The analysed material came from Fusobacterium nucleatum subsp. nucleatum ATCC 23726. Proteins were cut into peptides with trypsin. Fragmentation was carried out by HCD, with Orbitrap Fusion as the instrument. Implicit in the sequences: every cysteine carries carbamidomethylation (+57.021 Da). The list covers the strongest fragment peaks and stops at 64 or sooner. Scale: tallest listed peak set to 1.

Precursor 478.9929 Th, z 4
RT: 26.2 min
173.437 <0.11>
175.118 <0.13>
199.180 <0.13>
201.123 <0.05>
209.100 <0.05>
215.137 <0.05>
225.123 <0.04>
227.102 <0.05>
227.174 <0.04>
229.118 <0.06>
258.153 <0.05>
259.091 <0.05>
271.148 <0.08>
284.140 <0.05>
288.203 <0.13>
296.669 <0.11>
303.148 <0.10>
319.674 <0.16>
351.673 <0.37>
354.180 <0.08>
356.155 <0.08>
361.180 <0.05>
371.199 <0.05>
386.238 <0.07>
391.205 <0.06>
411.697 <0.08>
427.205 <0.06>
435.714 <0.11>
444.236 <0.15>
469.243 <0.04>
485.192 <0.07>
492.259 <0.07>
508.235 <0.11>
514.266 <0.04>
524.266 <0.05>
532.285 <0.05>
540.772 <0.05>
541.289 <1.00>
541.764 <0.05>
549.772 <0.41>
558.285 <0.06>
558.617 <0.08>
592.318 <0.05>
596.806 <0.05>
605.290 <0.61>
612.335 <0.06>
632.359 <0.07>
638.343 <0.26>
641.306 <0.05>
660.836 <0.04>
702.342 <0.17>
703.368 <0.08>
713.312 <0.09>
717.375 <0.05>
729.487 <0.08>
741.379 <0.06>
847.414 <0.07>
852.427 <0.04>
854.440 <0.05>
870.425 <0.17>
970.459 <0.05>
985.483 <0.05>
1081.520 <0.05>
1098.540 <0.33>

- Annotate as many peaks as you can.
  175.118 -> y(1) | 508.235 -> y(3) | 605.290 -> y(4) | 303.148 -> y(4)++ | 702.342 -> y(5) | 351.673 -> y(5)++ | 386.238 -> b(3) | 612.335 -> b(5) | 741.379 -> b(6) | 371.199 -> b(6)++ | 870.425 -> b(7) | 435.714 -> b(7)++ | 492.259 -> b(8)++ | 1098.540 -> b(9) | 549.772 -> b(9)++ | 703.368 -> b(12)++ | 469.243 -> b(12)+++ | 444.236 -> y(3)-CH4SO | 541.289 -> y(4)-CH4SO | 271.148 -> y(4)-CH4SO++ | 638.343 -> y(5)-CH4SO | 319.674 -> y(5)-CH4SO++ | 852.427 -> b(7)-H2O | 427.205 -> b(7)-NH3++ | 1081.520 -> b(9)-NH3 | 540.772 -> b(9)-H2O++ | 201.123 -> int(ID-CO) | 227.102 -> int(EP) | 229.118 -> int(ID) | 259.091 -> int(EE) | 284.140 -> int(PW) | 485.192 -> int(EPEE)

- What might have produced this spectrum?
  1. KKEPEEEIDIPPWM[+15.9949]R (0.99)

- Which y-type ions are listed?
  y1, y3, y4 and y5.